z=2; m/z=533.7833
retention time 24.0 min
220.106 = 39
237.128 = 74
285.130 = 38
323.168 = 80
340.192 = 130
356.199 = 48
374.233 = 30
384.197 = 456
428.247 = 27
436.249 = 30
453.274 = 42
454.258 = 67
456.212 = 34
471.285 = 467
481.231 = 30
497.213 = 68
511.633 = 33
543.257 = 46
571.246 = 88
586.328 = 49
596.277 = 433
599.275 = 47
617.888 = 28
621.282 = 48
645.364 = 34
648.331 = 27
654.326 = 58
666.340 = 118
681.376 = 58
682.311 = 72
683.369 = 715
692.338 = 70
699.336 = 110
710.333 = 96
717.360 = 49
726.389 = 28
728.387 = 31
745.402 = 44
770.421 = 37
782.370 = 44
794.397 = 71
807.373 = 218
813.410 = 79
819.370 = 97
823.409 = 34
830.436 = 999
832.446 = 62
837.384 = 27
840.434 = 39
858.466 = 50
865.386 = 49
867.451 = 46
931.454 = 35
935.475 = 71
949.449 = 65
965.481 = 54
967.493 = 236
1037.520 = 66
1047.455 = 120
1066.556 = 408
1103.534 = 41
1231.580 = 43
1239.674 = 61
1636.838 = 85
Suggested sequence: VHFPDPNKL (prob. 99%)
Modifications: none; Elemental formula: C50H75N13O13; Calculated mass: 1065.5607 Da; Precursor mass error: -8.1 ppm; Organism: Homo sapiens; Precursor neutral mass: 1065.552 Da; Order not fixed by the main ion series: none
Peak labels:
m/z 237.128: b2
m/z 285.130: int(HF)
m/z 340.192: int(PNK)
m/z 356.199: a3
m/z 374.233: y3
m/z 384.197: b3
m/z 453.274: y4-H2O
m/z 454.258: y4-NH3
m/z 471.285: y4
m/z 497.213: int(HFPD)
m/z 586.328: y5
m/z 596.277: b5
m/z 666.340: y6-NH3
m/z 683.369: y6
m/z 807.373: b7
m/z 813.410: y7-NH3
m/z 830.436: y7
m/z 935.475: b8
m/z 949.449: y8-H2O
m/z 967.493: y8
m/z 1066.556: prec

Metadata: Taxonomy: Homo sapiens. Digestion enzyme: none used. Measured on Bruker Daltonics timsTOF series.